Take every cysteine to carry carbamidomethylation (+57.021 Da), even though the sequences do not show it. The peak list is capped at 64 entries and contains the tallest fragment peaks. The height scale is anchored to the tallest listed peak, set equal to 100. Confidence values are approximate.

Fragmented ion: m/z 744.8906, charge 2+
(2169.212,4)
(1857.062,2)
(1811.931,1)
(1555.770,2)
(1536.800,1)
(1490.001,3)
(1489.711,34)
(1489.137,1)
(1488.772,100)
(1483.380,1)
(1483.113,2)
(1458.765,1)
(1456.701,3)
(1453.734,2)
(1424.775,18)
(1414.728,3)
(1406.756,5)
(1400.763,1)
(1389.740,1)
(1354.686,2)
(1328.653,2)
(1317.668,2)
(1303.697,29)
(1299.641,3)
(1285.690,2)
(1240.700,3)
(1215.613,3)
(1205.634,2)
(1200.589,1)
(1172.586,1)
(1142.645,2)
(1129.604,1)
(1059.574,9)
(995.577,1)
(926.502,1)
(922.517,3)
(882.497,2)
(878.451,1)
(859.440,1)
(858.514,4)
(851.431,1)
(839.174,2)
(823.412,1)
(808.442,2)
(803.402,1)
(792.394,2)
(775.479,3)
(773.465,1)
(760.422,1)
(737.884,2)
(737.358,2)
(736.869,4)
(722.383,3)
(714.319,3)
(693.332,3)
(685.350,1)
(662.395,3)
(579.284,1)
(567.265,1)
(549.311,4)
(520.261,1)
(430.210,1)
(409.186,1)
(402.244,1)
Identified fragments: 402.24 y3 +LNR; 549.31 y4 +F; 662.40 y5 +L; 775.48 y6 +I; 922.52 y7 +M[Oxidation]; 1059.57 y8 +H; 1303.70 y10 +PF; 430.21 b4; 567.27 b5 +H; 858.51 y7-CH4SO; 995.58 y8-CH4SO; 1142.65 y9-CH4SO; 1414.73 y11-NH3; 1488.77 parent
Candidate peptides:
#1 GQPFHM[Oxidation]ILFLNR, 0.99
Mods: oxidation on M6 | Chemical formula: C69H105N19O16S | Precursor mass error: -2.7 ppm | Share of listed intensity explained: 53% | Backbone bonds with an ion: 7 of 11 | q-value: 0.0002 | Protein match: Protein-glutamine gamma-glutamyltransferase K (Tgm1, Q9JLF6) | Measured neutral mass: 1487.767 Da

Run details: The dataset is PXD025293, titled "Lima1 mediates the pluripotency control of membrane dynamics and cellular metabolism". Sample species: Mus musculus. Sample details: treatment: proximity-dependent biotinylation of Lima1 interactors; extract: anti-biotin antibody enrichment of biotinylated peptides. Enzymatic digestion was performed using trypsin. Instrument used: timsTOF Pro. Where isotope peaks gave a fragment's charge, it was converted to its singly charged m/z.